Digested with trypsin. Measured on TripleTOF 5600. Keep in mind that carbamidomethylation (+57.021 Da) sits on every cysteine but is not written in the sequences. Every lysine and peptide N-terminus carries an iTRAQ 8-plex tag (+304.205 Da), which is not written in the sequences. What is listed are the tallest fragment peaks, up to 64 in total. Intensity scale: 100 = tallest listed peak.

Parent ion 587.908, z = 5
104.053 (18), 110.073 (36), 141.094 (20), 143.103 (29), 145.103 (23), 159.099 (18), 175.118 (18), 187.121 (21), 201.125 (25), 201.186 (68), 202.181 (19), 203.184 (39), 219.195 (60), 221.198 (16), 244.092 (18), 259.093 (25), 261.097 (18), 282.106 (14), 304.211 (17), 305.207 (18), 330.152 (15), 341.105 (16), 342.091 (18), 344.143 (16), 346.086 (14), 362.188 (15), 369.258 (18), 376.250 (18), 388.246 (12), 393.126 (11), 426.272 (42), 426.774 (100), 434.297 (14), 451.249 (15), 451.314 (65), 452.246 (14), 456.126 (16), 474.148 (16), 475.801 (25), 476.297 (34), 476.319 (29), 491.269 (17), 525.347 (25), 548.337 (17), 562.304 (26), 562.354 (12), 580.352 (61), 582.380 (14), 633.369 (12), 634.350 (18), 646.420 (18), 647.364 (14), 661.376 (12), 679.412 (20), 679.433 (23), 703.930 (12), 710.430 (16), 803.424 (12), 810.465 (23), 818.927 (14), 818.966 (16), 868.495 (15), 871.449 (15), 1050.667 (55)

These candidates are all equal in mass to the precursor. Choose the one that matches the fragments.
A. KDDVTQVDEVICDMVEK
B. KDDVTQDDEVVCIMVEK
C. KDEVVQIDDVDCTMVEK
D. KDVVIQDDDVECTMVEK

Answer: D (KDVVIQDDDVECTMVEK). Count the b and y ions that match: 6 for A, 6 for B, 6 for C and 12 for D.

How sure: near certain
Peak identities: y1 at 451.314, y2 at 580.352, y3 at 679.433, y4 at 810.465, b1++ at 369.258, b2++ at 426.774, b4 at 1050.667, b5++ at 582.380, b6++ at 646.420, b7++ at 703.930, b9++ at 818.966, b10++ at 868.495, y1-NH3 at 434.297, y2-H2O at 562.354, int DVE at 344.143, int DDD at 346.086, int CTM at 393.126, int QDDD at 474.148, imm M at 104.053